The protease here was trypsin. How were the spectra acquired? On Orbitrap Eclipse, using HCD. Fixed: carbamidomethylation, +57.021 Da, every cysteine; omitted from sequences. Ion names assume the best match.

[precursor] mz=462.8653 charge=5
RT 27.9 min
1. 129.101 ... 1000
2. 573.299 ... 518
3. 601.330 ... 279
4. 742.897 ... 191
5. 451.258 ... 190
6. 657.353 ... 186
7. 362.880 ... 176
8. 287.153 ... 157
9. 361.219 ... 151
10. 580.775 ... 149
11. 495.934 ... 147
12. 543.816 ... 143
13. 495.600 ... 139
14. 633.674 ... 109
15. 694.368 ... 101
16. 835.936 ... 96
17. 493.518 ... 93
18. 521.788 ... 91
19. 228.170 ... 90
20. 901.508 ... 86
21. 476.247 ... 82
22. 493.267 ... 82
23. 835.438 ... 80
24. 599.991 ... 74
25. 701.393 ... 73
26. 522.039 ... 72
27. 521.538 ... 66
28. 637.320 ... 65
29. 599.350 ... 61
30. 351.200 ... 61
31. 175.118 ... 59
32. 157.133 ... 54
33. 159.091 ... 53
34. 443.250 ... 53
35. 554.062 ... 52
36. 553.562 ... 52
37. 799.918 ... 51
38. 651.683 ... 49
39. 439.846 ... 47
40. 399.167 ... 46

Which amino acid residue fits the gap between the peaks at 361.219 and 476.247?
The two peaks differ by 115.028; this matches aspartate (D), residue mass 115.027.

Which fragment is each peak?
175.118 y1
361.219 y3
476.247 y4
573.299 y5
287.153 y5(2+)
701.393 y6
351.200 y6(2+)
901.508 y8
451.258 y8(2+)
543.816 y10(2+)
362.880 y10(3+)
601.330 y11(2+)
694.368 y12(2+)
742.897 y13(2+)
495.600 y13(3+)
799.918 y14(2+)
835.438 y15(2+)
599.991 y16(3+)
633.674 y17(3+)
657.353 y18(3+)
228.170 b2
399.167 internal PWD
159.091 Imm-W
495.934 y13(3+) isotope
835.936 y15(2+) isotope

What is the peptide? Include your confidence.
VKIATKANPWDGKSLKPDSVR
Confidence: high

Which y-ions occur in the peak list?
y1, y3, y4, y5, y6, y8, y10, y11, y12, y13, y14, y15, y16, y17 and y18.

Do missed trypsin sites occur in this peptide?
No cut occurred after K2, K6 and K13, so the count is 3.

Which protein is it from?
Aflatoxin B1 aldehyde reductase member 2 (AKR7A2, O43488), residues 100 to 120.